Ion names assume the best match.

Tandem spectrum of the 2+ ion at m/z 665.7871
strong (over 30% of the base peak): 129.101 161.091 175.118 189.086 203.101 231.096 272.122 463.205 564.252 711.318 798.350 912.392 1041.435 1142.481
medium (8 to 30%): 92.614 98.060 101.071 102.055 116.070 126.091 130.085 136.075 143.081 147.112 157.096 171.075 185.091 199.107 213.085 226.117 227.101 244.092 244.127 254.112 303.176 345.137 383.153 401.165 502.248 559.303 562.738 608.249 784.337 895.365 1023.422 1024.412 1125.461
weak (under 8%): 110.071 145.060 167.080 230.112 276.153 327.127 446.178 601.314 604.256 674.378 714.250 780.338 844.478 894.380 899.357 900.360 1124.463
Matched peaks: 101.071: Q immonium, 102.055: E immonium, 161.091: a2, 171.075: b2-H2O, 175.118: y1, 185.091: internal TT-H2O, 189.086: b2, 203.101: internal TT, 213.085: internal TE-H2O, 231.096: internal TE, 244.092: internal EN, 272.122: b3-H2O, 303.176: y2, 327.127: internal TEN-H2O, 345.137: internal TEN, 401.165: b4-H2O, 446.178: y3-NH3, 463.205: y3, 562.738: y9-H2O^2, 564.252: y4, 711.318: y5, 780.338: y6-H2O, 798.350: y6, 894.380: y7-H2O, 895.365: y7-NH3, 912.392: y7, 1023.422: y8-H2O, 1024.412: y8-NH3, 1041.435: y8, 1124.463: y9-H2O, 1125.461: y9-NH3, 1142.481: y9
Suggested sequence: STTENSFTC(cam)QR, probability 99%
Chemical formula: C52H83N17O22S | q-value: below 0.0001 | Source protein: Plasminogen (PLG, A0A671V3J7) | Residues whose order the peaks leave open: S1-T2

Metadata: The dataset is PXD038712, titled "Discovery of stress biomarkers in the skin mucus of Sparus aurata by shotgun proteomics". Organism: Sparus aurata. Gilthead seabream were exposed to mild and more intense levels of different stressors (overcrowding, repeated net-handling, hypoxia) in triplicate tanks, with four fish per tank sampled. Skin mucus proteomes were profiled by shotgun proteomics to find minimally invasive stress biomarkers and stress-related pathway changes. Sample conditions: material: skin mucus; treatment: hypoxia. Digestion protease: trypsin. Instrument for these spectra: Q Exactive.